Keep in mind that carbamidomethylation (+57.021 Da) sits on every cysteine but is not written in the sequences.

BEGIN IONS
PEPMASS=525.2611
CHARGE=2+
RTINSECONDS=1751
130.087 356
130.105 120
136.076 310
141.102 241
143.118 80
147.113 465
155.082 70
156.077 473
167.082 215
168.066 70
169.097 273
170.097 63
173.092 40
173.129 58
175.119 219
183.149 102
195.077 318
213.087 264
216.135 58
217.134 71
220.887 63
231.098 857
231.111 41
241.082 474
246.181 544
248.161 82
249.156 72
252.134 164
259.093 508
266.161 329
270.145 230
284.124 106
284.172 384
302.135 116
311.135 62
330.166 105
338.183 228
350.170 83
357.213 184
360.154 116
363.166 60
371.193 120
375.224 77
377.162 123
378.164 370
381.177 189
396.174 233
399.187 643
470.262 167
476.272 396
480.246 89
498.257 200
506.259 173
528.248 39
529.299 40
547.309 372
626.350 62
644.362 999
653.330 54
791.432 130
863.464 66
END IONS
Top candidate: EEFPATEVK 99%
Mods: none | Calculated monoisotopic mass: 1048.5077 Da | Intensity explained: 61% | Bonds covered: 7 of 8 | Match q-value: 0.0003 | Source protein: Pregnancy zone protein (LOC100061763, F6REX3) | Observed mass: 1048.508 Da
Identified fragments: 147.113 -> y1+, 246.181 -> y2+, 375.224 -> y3+, 476.272 -> y4+, 547.309 -> y5+, 644.362 -> y6+, 791.432 -> y7+, 259.093 -> b2+, 130.087 -> y1-NH3+, 357.213 -> y3-H2O+, 529.299 -> y5-H2O+, 626.350 -> y6-H2O+, 241.082 -> b2-H2O+, 231.098 -> a2+, 378.164 -> a3+, 141.102 -> int(PA-CO), 155.082 -> int(AT-H2O), 169.097 -> int(PA), 173.092 -> int(AT), 252.134 -> int(PAT-H2O), 270.145 -> int(PAT), 284.124 -> int(ATE-H2O), 302.135 -> int(ATE), 330.166 -> int(TEV), 399.187 -> int(PATE), 498.257 -> int(PATEV)

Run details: Origin (species): Equus caballus. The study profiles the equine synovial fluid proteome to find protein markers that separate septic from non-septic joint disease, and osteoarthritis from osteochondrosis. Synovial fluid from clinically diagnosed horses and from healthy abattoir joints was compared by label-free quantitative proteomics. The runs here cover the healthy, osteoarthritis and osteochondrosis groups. Sample details: material: synovial fluid; health: healthy; collection: post mortem, abattoir; extract: ProteoMiner low-abundance protein enrichment, on-bead tryptic digest. The peptides result from digestion with trypsin. What were the spectra measured on? Q Exactive.